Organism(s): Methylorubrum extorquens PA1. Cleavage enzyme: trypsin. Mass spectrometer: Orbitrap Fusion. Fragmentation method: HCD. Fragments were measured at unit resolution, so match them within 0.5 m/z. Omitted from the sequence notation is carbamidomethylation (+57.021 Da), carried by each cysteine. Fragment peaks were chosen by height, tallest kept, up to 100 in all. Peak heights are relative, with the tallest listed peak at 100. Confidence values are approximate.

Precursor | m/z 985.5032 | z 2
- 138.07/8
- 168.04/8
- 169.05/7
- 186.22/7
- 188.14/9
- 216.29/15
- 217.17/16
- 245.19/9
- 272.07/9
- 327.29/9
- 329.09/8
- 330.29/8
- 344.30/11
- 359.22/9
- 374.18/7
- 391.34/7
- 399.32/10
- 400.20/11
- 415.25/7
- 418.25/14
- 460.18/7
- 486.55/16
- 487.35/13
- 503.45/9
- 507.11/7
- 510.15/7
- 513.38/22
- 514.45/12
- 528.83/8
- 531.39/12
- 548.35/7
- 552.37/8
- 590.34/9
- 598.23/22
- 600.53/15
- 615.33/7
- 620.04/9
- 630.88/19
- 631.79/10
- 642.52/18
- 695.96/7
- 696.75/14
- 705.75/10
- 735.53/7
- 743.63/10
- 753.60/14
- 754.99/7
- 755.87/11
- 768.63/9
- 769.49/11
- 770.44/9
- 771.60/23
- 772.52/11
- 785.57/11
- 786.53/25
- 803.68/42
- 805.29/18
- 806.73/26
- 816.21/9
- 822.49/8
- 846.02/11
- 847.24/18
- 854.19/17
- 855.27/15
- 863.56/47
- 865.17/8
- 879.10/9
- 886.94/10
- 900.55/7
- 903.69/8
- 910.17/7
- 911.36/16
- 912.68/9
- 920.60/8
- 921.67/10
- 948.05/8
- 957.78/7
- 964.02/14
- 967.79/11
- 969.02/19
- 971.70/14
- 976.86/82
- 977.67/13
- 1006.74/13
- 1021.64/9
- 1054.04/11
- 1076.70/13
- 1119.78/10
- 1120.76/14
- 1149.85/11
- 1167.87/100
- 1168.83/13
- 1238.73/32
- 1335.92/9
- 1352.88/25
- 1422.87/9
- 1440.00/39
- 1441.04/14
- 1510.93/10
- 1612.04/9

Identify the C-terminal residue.
Lysine (K).

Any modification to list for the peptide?
No reportable modification.

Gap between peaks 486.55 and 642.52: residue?
The step is 155.97; arginine (R) has residue mass 156.10 and matches it.

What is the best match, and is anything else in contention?
MLNTASNAPVAEERPLEK
Match confidence: 0.99
Also possible: none in contention

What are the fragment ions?
486.55 y4, 642.52 y5, 771.60 y6, 971.70 y8, 1167.87 y10, 1238.73 y11, 620.04 y11++, 1352.88 y12, 1440.00 y13, 1510.93 y14, 1612.04 y15, 806.73 y15++, 863.56 y16++, 245.19 b2, 359.22 b3, 460.18 b4, 531.39 b5, 803.68 b8, 753.60 y6-H2O, 1149.85 y10-H2O, 1335.92 y12-NH3, 1422.87 y13-NH3, 513.38 b5-H2O, 600.53 b6-H2O, 785.57 b8-H2O, 786.53 b8-NH3, 217.17 a2, 503.45 a5, 590.34 a6, 976.86 prec-H2O++, 772.52 y6 13C, 1168.83 y10 13C, 1441.04 y13 13C

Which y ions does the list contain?
y4, y5, y6, y8, y10, y11, y12, y13, y14, y15 and y16.

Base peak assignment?
The m/z 1167.87 peak is y10, meaning the last 10 residues (PVAEERPLEK), charge 1+.

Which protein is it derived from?
Helix-turn-helix transcriptional regulator (BK022_19840, A0A1S1P423), residues 1 to 18.

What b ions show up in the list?
b2, b3, b4, b5 and b8.